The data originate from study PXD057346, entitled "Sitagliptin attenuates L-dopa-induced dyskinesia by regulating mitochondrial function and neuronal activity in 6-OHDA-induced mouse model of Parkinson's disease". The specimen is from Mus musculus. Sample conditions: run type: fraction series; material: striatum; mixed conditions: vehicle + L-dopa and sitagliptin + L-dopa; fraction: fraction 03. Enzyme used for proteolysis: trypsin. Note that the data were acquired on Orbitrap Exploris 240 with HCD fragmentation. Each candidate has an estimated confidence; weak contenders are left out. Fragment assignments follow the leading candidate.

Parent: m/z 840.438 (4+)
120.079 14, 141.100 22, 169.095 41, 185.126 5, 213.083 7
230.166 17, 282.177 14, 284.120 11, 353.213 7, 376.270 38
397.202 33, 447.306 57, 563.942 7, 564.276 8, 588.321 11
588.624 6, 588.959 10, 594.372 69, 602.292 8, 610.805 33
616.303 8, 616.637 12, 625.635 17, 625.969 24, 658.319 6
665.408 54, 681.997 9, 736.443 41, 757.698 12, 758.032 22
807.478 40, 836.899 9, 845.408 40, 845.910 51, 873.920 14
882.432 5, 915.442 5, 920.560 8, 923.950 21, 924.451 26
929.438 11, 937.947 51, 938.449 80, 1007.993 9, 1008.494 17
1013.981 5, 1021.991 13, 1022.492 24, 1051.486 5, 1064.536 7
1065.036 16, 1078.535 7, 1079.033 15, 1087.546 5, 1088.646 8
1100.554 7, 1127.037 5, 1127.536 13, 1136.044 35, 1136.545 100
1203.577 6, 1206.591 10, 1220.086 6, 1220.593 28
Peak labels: 376.270: y1 +K[TMT6plex], 447.306: y2 +A, 594.372: y3 +F, 665.408: y4 +A, 736.443: y5 +A, 807.478: y6 +A, 920.560: y7 +I, 1088.646: y9 +PA, 588.321: b3 +[TMT6plex]-SRD, 1220.593: b8, 610.805: b8²⁺, 845.408: b13²⁺, 563.942: b13³⁺, 873.920: b14²⁺ +G, 937.947: b15²⁺ +Q, 625.635: b15³⁺, 1021.991: b17²⁺ +PA, 1078.535: b18²⁺ +L, 1136.044: b19²⁺ +D, 757.698: b19³⁺, 1220.086: b21²⁺ +PA, 1203.577: b8-NH3, 602.292: b8-NH3²⁺, 836.899: b13-NH3²⁺, 929.438: b15-NH3²⁺, 1127.037: b19-H2O²⁺, 1127.536: b19-NH3²⁺, 141.100: PA-CO internal, 169.095: PA internal, 185.126: AL internal, 213.083: PD internal, 282.177: PAL internal, 284.120: DPA internal, 353.213: PAIA internal, 397.202: PALD internal, 120.079: immonium F, 230.166: cleaved tag, 564.276: b13³⁺+i, 625.969: b15³⁺+i, 758.032: b19³⁺+i, 845.910: b13²⁺+i, 938.449: b15²⁺+i, 1022.492: b17²⁺+i, 1079.033: b18²⁺+i
Best candidate: [TMT6plex]-SRDYTRPDLPSGDGQPALDPAIAAAFAK[TMT6plex], 0.99
Molecular formula: C143[13C]8H238N38[15N]2O46; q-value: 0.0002; Protein: Polypyrimidine tract-binding protein 2 (Ptbp2, Q91Z31); Protein positions: 269-296; Species: Mus musculus; Measured neutral mass: 3357.723 Da